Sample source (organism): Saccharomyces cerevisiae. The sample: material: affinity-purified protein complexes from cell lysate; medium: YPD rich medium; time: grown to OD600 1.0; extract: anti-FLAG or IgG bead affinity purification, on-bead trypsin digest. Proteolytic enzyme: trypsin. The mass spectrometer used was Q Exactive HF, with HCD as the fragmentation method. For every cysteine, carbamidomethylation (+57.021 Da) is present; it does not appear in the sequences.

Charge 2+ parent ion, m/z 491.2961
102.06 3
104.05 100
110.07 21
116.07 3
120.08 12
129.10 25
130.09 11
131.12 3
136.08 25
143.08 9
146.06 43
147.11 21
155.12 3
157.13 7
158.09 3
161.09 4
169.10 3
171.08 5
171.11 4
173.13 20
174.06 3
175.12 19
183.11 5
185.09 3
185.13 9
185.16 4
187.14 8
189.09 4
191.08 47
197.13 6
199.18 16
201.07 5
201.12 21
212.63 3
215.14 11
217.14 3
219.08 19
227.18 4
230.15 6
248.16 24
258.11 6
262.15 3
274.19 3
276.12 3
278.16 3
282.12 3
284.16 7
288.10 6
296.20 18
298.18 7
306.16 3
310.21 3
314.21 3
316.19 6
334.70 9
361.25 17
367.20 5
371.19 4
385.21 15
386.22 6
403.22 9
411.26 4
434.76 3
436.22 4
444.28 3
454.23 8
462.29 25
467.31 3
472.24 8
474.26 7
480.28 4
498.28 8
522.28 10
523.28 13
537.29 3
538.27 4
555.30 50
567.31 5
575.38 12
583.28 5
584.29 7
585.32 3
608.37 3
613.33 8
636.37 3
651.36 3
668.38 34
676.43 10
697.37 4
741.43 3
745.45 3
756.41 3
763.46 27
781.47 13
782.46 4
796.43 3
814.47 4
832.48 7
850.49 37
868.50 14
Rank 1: LSLLGSHVR, probability 0.99
Modifications: none
Calculated mass: 980.5767 Da
Intensity explained: 31%
Backbone bonds with an ion: 7 of 8
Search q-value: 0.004
From protein: V-type proton ATPase catalytic subunit A (VMA1, P17255)
Location: 447-455
Residues the ladder does not order: S6-H7
Assignments:
mz,ion
110.07,imm(H)
158.09,y1-NH3
173.13,a2
175.12,y1
183.11,b2-H2O
201.12,b2
274.19,y2
278.16,y5^2+
282.12,int. GSH
296.20,b3-H2O
314.21,b3
334.70,y6^2+
434.76,y8^2+
498.28,y4
537.29,y5-H2O
538.27,y5-NH3
555.30,y5
651.36,y6-NH3
668.38,y6
763.46,y7-H2O
781.47,y7
850.49,y8-H2O
868.50,y8